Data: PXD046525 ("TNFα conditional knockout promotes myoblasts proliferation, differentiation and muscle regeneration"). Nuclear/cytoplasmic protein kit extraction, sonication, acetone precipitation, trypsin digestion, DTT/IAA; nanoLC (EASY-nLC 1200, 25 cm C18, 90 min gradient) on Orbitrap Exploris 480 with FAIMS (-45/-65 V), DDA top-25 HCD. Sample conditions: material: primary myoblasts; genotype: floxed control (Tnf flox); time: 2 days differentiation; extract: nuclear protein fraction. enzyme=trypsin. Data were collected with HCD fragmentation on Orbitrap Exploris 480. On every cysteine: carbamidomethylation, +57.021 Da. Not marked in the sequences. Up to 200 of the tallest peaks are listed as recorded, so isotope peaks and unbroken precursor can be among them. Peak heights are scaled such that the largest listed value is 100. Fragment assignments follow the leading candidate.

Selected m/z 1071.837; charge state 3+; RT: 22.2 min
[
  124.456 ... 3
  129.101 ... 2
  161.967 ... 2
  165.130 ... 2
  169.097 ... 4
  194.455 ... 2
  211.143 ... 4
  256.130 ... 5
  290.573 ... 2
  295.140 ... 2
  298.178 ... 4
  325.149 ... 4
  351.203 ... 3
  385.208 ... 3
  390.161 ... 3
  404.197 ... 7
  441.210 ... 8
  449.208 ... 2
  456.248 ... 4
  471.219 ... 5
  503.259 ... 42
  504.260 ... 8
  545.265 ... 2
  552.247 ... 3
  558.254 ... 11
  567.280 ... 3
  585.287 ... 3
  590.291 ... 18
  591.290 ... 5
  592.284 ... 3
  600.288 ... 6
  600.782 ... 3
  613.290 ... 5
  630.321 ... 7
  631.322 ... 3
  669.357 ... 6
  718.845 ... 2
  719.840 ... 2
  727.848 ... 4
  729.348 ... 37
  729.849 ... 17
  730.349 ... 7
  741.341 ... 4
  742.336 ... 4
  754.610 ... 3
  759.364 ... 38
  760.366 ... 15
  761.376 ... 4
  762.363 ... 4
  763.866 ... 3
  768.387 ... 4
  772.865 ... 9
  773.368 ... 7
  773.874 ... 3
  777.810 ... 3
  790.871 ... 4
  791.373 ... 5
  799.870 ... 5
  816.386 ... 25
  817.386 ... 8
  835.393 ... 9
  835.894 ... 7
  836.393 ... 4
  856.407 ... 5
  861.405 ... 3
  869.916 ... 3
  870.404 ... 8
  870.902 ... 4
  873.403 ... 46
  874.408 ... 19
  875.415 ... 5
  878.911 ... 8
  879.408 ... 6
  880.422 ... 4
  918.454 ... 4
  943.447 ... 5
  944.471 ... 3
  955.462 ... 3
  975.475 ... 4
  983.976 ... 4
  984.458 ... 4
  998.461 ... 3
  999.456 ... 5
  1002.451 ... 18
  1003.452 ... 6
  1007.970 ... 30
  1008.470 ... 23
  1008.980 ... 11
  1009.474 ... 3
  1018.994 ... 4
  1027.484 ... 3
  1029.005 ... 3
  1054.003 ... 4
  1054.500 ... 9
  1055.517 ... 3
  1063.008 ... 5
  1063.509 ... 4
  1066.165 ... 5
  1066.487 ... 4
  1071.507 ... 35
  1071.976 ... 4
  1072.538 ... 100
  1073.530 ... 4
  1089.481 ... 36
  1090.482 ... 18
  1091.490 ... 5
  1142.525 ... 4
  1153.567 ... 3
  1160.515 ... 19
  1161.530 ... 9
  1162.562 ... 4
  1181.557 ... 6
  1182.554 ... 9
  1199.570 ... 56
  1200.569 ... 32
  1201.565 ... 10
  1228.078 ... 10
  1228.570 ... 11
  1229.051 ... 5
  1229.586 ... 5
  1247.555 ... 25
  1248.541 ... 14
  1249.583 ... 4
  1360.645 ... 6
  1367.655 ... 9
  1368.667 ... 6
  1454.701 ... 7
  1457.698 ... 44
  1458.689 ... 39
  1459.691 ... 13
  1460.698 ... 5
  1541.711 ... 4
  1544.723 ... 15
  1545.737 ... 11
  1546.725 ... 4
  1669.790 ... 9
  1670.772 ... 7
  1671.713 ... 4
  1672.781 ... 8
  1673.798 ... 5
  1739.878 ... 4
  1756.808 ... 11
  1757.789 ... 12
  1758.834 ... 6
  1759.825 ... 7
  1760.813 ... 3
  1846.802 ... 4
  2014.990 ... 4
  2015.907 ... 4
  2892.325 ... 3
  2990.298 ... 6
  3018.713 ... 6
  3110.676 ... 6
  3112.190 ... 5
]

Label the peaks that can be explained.
y5 at 503.259, y6 at 590.291, y8 at 816.386, y9 at 873.403, y10 at 1002.451, y11 at 1089.481, y12 at 1160.515, y13 at 1247.555, y14 at 1360.645, y15 at 1457.698, y15^2 at 729.348, y16 at 1544.723, y16^2 at 772.865, y18 at 1672.781, y22^2 at 1007.970, y26^2 at 1228.078, b6 at 630.321, b7 at 759.364, b8 at 856.407, b9 at 943.447, b11 at 1199.570, b11^2 at 600.288, b13 at 1367.655, b14 at 1454.701, b14^2 at 727.848, b15 at 1541.711, b16^2 at 799.870, b17 at 1669.790, b17^2 at 835.393, b18 at 1756.808, b18^2 at 878.911, b20^2 at 983.976, b21^2 at 1027.484, b22^2 at 1063.008, y16-H2O^2 at 763.866, y22-NH3^2 at 999.456, b6-NH3 at 613.290, b11-H2O at 1181.557, b11-NH3 at 1182.554, b14-H2O^2 at 718.845, b15-H2O^2 at 762.363, b16-H2O^2 at 790.871, b16-NH3^2 at 791.373, b18-H2O^2 at 869.916, b18-NH3^2 at 870.404, b20-NH3^2 at 975.475, b21-NH3^2 at 1018.994, b22-H2O^2 at 1054.003, prec-NH3^3 at 1066.165, internal-PA at 169.097, internal-PL at 211.143, internal-PAS at 256.130, internal-SPL at 298.178, internal-SPLS at 385.208, internal-PSQQ at 441.210, internal-PLSAS at 456.248, internal-PASSGA at 471.219, internal-PLSASE at 585.287, y5 isotope at 504.260, y6 isotope at 591.290, b6 isotope at 631.322, y15^2 isotope at 729.849, y15^2 2nd isotope at 730.349, b7 isotope at 760.366, b7 2nd isotope at 761.376, y16^2 isotope at 773.368, y16^2 2nd isotope at 773.874, y8 isotope at 817.386, b17^2 isotope at 835.894, b17^2 2nd isotope at 836.393, b18-NH3^2 isotope at 870.902, y9 isotope at 874.408, y9 2nd isotope at 875.415, b18^2 isotope at 879.408, y10 isotope at 1003.452, y22^2 isotope at 1008.470, y22^2 2nd isotope at 1008.980, y22^2 3rd isotope at 1009.474, b22-H2O^2 isotope at 1054.500, b22^2 isotope at 1063.509, y11 isotope at 1090.482, y11 2nd isotope at 1091.490, b11 isotope at 1200.569, b11 2nd isotope at 1201.565, y26^2 isotope at 1228.570, b13 isotope at 1368.667, y15 isotope at 1458.689, y15 2nd isotope at 1459.691, y15 3rd isotope at 1460.698, y16 isotope at 1545.737, y18 isotope at 1673.798

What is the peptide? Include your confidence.
  KANSTQEPSQQPASSGASPLSASEGPESPGSSR	almost certain, 99%